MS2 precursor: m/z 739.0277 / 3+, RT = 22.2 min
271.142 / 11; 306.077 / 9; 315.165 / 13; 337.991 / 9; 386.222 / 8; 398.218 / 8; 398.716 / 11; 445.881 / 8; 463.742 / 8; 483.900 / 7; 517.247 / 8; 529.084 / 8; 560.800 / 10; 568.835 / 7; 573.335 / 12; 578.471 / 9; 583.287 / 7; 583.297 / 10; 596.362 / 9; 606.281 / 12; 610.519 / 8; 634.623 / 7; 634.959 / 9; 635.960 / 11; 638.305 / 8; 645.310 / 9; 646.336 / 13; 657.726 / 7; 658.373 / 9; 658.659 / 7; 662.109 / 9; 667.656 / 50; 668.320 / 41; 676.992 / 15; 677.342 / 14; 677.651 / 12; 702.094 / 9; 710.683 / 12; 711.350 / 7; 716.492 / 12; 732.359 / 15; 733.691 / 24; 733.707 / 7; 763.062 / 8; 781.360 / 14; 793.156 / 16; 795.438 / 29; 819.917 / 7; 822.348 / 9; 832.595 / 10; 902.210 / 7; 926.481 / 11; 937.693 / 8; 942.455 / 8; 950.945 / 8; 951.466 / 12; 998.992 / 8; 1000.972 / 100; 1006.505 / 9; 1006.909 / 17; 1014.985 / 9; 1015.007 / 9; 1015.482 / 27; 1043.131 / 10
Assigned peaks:
mz,ion
315.165,b3
398.218,y7^2
463.742,y8^2
517.247,b5
583.287,y10-NH3^2
645.310,b11^2
658.373,y6
795.438,y7
926.481,y8
942.455,y16-NH3^2
950.945,y16^2
1000.972,b17^2
1014.985,y17^2
1015.482,b9-H2O
Rank 1: SVQAMRTQMQQMHGRMVPV
ID confidence: very likely
Competing matches: none
Mods: none
Chemical formula: C90H155N31O26S4
Calculated mass: 2214.0642 Da
Error: -1.3 ppm
Bonds covered: 7 of 18
Observed mass: 2214.061 Da
Order not fixed by the main ion series: S1-V2, A4-M5, R6-Q11, G14-V17, P18-V19

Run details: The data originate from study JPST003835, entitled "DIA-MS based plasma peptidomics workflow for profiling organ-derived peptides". organism=Mus musculus. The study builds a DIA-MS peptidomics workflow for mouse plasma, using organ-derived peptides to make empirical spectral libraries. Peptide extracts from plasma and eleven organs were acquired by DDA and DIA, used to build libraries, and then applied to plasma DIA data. Experimental condition: material: hippocampus; extract: endogenous peptide extract. The peptides were not produced by a protease digestion step. The mass spectrometer used for acquisition was timsTOF HT.